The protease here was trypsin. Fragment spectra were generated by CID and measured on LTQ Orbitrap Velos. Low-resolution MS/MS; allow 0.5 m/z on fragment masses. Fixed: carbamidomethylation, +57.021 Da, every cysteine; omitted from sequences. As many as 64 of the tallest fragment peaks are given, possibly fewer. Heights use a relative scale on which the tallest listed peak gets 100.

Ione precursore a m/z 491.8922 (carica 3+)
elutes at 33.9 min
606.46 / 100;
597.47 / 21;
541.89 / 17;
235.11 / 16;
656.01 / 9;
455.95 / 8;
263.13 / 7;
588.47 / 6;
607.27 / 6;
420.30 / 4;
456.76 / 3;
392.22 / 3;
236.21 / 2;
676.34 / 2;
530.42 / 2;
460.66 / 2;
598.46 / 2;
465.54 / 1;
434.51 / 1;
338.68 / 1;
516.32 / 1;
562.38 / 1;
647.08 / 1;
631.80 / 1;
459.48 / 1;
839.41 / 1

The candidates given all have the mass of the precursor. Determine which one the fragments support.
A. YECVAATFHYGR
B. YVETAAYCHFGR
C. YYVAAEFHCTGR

Best fit: B
A count of matched b and y ions gives 1 for A, 11 for B and 1 for C.

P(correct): 0.99
Peak identities:
- 235.11: a2
- 263.13: b2
- 392.22: b3
- 420.30: y6++
- 455.95: y7++
- 541.89: y9++
- 597.47: y10-H2O++
- 606.46: y10++
- 656.01: y11++
- 839.41: y6